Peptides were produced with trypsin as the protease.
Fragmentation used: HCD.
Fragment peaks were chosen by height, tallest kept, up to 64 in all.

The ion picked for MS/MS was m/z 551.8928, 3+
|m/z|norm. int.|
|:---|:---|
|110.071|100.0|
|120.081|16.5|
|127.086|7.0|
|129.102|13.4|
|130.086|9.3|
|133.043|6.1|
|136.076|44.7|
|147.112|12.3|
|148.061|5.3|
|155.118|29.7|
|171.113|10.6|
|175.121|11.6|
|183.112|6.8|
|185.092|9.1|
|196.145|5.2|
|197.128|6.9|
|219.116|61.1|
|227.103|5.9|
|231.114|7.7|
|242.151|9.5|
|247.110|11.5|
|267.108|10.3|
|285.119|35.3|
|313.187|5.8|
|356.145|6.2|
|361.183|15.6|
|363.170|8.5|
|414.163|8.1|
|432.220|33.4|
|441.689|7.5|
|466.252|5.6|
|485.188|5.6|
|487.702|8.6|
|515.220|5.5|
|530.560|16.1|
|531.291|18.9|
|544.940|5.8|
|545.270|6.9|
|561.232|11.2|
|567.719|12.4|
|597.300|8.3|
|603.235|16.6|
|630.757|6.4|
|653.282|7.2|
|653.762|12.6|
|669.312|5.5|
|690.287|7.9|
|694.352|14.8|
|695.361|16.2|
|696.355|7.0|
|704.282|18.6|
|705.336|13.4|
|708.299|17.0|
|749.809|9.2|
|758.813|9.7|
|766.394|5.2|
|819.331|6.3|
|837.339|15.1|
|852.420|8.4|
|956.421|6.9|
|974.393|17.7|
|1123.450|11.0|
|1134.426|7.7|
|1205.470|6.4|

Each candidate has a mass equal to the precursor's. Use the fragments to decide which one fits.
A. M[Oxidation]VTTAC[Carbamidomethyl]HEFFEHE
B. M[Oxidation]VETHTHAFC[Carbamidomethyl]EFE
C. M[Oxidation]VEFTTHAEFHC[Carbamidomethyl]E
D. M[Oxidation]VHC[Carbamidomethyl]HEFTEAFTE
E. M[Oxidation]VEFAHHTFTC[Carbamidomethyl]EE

Select A (M[Oxidation]VTTAC[Carbamidomethyl]HEFFEHE). Matched b and y fragment ions: 15 for A, 3 for B, 3 for C, 3 for D and 3 for E.

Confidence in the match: secure, 99%
Fragment assignments:
mz,ion
110.071,imm(H)
219.116,a2+
285.119,y2+
704.282,y11++
974.393,y7+
708.299,y5+
603.235,y9++
120.081,imm(F)
530.560,precursor-CH4SO+++
837.339,y6+
653.762,y10++
567.719,y8++
247.110,b2+
561.232,y4+
267.108,y2-H2O+
487.702,y7++
414.163,y3+
690.287,y5-H2O+
1134.426,y8+
183.112,b2-CH4SO+
1205.470,y9+
819.331,y6-H2O+
133.043,imm(C(cam))
148.061,y1+